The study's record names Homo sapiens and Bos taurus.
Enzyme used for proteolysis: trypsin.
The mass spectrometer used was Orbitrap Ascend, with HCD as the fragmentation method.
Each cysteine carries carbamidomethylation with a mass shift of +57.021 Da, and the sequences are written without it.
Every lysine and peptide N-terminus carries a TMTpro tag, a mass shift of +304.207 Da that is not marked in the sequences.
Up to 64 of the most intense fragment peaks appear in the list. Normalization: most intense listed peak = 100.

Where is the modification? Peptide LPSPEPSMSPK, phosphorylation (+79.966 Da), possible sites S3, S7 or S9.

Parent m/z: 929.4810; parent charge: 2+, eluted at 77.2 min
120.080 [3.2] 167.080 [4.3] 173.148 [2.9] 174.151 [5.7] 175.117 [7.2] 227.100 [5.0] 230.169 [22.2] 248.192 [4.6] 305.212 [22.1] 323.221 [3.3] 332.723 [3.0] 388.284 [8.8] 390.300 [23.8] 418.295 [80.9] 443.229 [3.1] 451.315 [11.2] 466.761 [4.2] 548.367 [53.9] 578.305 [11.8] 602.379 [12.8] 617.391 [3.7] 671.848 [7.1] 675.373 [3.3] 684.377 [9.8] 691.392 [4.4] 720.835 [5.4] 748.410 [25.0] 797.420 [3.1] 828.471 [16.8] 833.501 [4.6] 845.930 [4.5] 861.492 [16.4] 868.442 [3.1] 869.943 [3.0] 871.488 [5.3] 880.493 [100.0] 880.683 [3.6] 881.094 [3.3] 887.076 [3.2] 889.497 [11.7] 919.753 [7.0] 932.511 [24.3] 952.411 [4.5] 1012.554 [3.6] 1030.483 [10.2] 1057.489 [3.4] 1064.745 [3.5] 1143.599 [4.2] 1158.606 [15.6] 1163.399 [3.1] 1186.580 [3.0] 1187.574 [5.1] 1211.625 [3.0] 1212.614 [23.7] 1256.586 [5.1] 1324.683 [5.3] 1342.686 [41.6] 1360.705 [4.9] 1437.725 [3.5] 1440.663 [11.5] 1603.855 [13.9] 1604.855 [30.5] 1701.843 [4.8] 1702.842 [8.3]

S9 is the site: LPSPEPSMS[Phospho]PK. Evidence: b7 at 1012.554 and b8 at 1143.599. Fits S9. Does not fit S7. Putting the modification on S9 matches b3 at 602.379, b5 at 828.471 and y6 at 1030.483; putting it on S3 does not.

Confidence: 99%
Ions assigned: y1 (451.315), y2 (548.367), y6 (1030.483), y8 (1256.586), y10 (1440.663), y10++ (720.835), b1 (418.295), b3 (602.379), b5 (828.471), b7 (1012.554), b8 (1143.599), y3-H3PO4 (617.391), y6-H3PO4 (932.511), y6-H3PO4++ (466.761), y8-H3PO4 (1158.606), y10-H3PO4 (1342.686), y10-H3PO4++ (671.848), b9-H3PO4 (1212.614), a1 (390.300), parent-H3PO4++ (880.493), int(PE) (227.100), cleaved tag (305.212)